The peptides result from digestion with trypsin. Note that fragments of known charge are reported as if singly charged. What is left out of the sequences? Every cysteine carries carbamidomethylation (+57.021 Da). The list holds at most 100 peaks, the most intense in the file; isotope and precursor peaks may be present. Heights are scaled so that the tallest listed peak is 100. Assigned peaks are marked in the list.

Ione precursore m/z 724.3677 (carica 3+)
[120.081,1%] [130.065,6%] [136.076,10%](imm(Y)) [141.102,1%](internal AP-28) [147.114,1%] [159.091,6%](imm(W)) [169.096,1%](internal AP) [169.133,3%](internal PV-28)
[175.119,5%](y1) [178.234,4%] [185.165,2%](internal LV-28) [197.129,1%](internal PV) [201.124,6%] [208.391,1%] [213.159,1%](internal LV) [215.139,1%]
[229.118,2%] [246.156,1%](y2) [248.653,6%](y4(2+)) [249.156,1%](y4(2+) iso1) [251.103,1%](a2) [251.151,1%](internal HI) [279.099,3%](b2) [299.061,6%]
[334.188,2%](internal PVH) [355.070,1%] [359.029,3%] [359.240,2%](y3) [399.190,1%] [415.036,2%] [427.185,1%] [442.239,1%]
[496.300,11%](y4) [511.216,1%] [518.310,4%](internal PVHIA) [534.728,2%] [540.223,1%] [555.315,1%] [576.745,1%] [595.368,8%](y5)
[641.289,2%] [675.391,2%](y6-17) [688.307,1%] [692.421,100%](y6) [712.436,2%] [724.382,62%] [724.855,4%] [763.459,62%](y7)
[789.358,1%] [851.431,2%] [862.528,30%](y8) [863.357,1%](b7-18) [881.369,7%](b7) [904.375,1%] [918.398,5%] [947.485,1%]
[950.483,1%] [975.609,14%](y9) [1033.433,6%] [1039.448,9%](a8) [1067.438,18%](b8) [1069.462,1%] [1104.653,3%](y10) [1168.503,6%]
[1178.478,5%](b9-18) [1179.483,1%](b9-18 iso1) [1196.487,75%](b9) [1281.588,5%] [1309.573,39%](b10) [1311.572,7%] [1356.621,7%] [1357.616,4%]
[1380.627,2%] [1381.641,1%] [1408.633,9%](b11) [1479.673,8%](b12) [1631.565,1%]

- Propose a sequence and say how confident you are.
  1) YDTERDTWELVAPVHIAR (99%)

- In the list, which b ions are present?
  b2, b7, b8, b9, b10, b11 and b12.